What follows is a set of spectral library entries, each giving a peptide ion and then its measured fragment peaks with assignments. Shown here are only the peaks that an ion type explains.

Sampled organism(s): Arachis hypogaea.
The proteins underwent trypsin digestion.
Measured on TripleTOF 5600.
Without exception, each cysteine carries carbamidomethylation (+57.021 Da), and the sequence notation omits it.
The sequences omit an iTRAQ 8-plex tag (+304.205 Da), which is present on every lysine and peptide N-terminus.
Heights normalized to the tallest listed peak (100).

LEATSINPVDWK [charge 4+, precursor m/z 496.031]
102.057	6 [imm. E]
159.092	38 [imm. W]
312.159	19 [PVD internal]
390.297	7 [a1+]
418.290	69 [b1+]
451.325	28 [y1+]
547.336	100 [b2+]
618.379	16 [b3+]
637.401	17 [y2+]
701.401	13 [b4-H2O+]
719.429	6 [b4+]
752.426	37 [y3+]
788.439	10 [b5-H2O+]
806.451	14 [b5+]
919.537	7 [b6+]
1015.573	6 [b7-H2O+]
1033.591	7 [b7+]
Reliability: near certain

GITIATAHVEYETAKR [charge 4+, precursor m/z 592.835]
110.072	78 [imm. H]
175.117	24 [y1+]
305.210	68 [cleaved tag]
310.151	16 [TAH internal]
390.256	16 [y4++]
447.318	33 [a2+]
475.315	71 [b2+]
536.304	18 [y6++]
548.373	19 [a3+]
576.374	82 [b3+]
689.457	52 [b4+]
718.883	37 [y9++]
804.929	23 [y11++]
843.520	31 [b6-H2O+]
861.516	18 [b6+]
908.541	24 [y5+]
914.551	19 [b7-H2O+]
932.561	23 [b7+]
1182.647	17 [y7-H2O+]
1200.664	49 [y7+]
1299.710	100 [y8+]
1436.777	32 [y9+]
1507.817	38 [y10+]
1679.886	33 [y12+]
Reliability: near certain

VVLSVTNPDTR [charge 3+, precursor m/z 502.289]
112.088	2 [imm. R-NH3]
159.113	9 [SV-CO internal]
175.120	13 [y1+]
183.114	3 [LS-H2O internal]
187.109	3 [SV internal]
201.124	4 [LS internal]
213.087	5 [PD internal]
216.098	4 [TN internal]
217.083	2 [DT internal]
258.157	2 [y2-H2O+]
259.143	8 [y2-NH3+]
276.169	80 [y2+]
305.213	5 [cleaved tag]
314.136	3 [PDT internal]
374.171	3 [y3-NH3+]
376.286	12 [a1+]
391.191	4 [y3+]
404.280	100 [b1+]
471.221	13 [y4-NH3+]
475.349	4 [a2+]
488.249	25 [y4+]
585.261	4 [y5-NH3+]
602.291	12 [y5+]
616.442	7 [b3+]
685.454	17 [b4-H2O+]
703.336	28 [y6+]
703.471	5 [b4+]
802.403	6 [y7+]
871.426	2 [y8-H2O+]
889.435	18 [y8+]
1002.506	2 [y9+]
Reliability: near certain

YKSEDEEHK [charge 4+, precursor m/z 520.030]
110.073	100 [imm. H]
136.076	21 [imm. Y]
305.210	43 [cleaved tag]
350.207	14 [y3-H2O++]
450.793	10 [b2++]
451.315	100 [y1+]
468.270	26 [b1+]
485.301	11 [b3-H2O++]
588.374	30 [y2+]
616.352	17 [b5++]
717.430	9 [y3+]
745.388	13 [b7++]
1039.067	38 [precursor++]
1360.707	25 [b6+]
Reliability: near certain